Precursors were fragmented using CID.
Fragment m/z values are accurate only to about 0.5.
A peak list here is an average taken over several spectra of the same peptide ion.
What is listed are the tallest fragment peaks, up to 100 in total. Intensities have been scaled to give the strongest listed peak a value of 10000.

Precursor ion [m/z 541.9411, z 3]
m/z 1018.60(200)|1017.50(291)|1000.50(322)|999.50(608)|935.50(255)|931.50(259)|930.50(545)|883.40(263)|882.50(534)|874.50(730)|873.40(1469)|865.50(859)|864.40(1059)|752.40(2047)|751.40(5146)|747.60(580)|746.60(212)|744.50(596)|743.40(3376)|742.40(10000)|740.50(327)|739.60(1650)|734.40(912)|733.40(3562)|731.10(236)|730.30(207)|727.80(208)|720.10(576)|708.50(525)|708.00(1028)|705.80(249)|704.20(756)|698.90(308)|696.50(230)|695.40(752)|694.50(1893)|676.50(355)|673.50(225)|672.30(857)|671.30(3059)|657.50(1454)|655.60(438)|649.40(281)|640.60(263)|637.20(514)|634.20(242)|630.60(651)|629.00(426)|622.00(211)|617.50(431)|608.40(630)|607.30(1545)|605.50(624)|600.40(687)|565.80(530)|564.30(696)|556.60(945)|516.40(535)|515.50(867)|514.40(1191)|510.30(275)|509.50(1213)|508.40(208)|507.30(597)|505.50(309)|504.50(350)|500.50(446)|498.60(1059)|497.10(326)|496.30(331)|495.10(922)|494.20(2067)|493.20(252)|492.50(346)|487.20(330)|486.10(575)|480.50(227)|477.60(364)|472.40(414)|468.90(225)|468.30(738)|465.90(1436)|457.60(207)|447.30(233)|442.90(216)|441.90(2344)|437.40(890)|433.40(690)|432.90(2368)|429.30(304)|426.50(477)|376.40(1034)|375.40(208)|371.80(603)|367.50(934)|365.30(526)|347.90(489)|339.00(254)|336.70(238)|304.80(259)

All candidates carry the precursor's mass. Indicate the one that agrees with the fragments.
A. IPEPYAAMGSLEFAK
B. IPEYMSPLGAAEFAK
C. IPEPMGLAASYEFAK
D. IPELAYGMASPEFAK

A, namely IPEPYAAMGSLEFAK.

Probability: 99%
Peak assignments: 365.30 (y3) | 376.40 (y7++) | 432.90 (y8-H2O++) | 437.40 (b8++) | 441.90 (y8++) | 465.90 (b9++) | 494.20 (y4) | 495.10 (y4 iso1) | 509.50 (b10++) | 607.30 (y5) | 608.40 (y5 iso1) | 671.30 (b6) | 672.30 (b6 iso1) | 694.50 (y6) | 695.40 (y6 iso1) | 739.60 (b14++) | 742.40 (b7) | 743.40 (b7 iso1) | 751.40 (y7) | 752.40 (y7 iso1) | 864.40 (y8-H2O) | 873.40 (b8) | 874.50 (b8 iso1) | 882.50 (y8) | 883.40 (y8 iso1) | 930.50 (b9) | 931.50 (b9 iso1) | 1017.50 (b10) | 1018.60 (b10 iso1)